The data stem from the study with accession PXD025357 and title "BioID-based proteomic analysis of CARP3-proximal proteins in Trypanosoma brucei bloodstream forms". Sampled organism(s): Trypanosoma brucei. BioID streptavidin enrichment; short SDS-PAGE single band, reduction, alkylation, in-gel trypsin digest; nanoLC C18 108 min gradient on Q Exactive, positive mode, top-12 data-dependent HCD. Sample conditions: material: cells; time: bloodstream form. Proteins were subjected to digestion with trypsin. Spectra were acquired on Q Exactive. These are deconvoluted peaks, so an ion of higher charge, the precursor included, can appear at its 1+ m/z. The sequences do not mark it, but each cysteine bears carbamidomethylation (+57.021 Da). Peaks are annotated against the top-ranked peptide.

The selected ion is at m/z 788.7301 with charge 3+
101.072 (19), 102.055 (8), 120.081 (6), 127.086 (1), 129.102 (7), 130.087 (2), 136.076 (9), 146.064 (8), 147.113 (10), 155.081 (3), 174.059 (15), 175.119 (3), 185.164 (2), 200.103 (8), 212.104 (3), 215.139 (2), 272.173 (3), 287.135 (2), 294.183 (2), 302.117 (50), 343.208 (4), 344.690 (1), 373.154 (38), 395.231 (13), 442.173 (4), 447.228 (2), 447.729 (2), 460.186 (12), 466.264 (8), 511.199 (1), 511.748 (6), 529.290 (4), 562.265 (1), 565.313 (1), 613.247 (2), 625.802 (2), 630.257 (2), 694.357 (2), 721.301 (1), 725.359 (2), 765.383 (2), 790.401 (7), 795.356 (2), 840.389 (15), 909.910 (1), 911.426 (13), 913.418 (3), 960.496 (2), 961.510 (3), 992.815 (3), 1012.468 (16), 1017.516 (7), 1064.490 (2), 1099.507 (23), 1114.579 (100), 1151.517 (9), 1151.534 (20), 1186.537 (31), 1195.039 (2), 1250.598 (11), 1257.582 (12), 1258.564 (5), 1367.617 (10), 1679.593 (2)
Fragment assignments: 101.072 imm Q; 102.055 imm E; 120.081 imm F; 175.119 y1; 212.104 internal-PGG; 272.173 y2; 343.208 y3; 447.228 b8^2; 447.729 b8^2 M+1; 511.748 b9^2; 529.290 y4; 565.313 b5; 625.802 b11^2; 694.357 b6; 765.383 b7; 790.401 y6; 960.496 y8; 1017.516 y9; 1114.579 y10; 1151.534 b10; 1250.598 b11
Ranked matches:
- KHEVAEAQEEVPGGINFWAPR (confidence 99%)
Mods: none; Formula: C106H158N30O32; Calculated monoisotopic mass: 2363.1658 Da; Error: +1.1 ppm; Share of listed intensity explained: 37%; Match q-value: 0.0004; From protein: Aquaglyceroporin (Small solute channel), putative (Tb10.61.2650, Q388I6); Residues: 37-57; Observed mass: 2363.168 Da; Residues whose order the peaks leave open: K1-A5, G14-I15, N16-F17